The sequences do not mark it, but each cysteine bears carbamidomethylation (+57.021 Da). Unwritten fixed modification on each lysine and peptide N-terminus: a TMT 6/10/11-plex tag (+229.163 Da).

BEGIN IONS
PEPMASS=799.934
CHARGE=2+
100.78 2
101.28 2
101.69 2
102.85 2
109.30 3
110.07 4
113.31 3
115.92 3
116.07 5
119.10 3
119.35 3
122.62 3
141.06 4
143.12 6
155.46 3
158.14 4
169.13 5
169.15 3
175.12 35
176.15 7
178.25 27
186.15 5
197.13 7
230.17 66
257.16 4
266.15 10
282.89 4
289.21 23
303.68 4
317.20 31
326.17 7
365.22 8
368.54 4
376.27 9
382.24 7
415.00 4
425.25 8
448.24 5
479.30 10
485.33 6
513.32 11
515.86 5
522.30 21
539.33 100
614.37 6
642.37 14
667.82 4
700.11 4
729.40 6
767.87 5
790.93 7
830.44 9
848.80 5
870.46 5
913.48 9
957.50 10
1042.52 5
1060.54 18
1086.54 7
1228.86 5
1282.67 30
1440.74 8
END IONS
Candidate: SPVESTTEPPAVR
Chance of being right: 0.99
Mods: only the fixed ones
Formula: C66[13C]4H116N17[15N]O24
Calculated monoisotopic mass: 1597.8514 Da
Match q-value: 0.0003
Organism: Homo sapiens
Observed mass: 1597.853 Da
Peak assignments: 175.12: y1, 197.13: int PV, 230.17: tag ion, 257.16: y2-NH3, 266.15: int PPA, 289.21: a1, 317.20: b1, 326.17: int PVE, 365.22: int PPAV, 425.25: y4-NH3, 485.33: a3, 513.32: b3, 522.30: y5-NH3, 539.33: y5, 614.37: a4, 642.37: b4, 729.40: b5, 790.93: p-H2O++, 830.44: b6, 870.46: y8, 913.48: b7-H2O, 957.50: y9, 1042.52: b8-H2O, 1060.54: b8, 1086.54: y10, 1282.67: y12

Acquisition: The biological material was derived from Homo sapiens. Secretomes dried, processed by SP3, digested with trypsin/LysC, TMT-labelled, pooled, high-pH reversed-phase fractionated into 8 fractions; nanoLC C18 50 cm, DDA on Q Exactive Plus or Orbitrap Fusion Lumos. Recorded for this sample: material: secretome (cell culture supernatant). The proteins underwent trypsin digestion.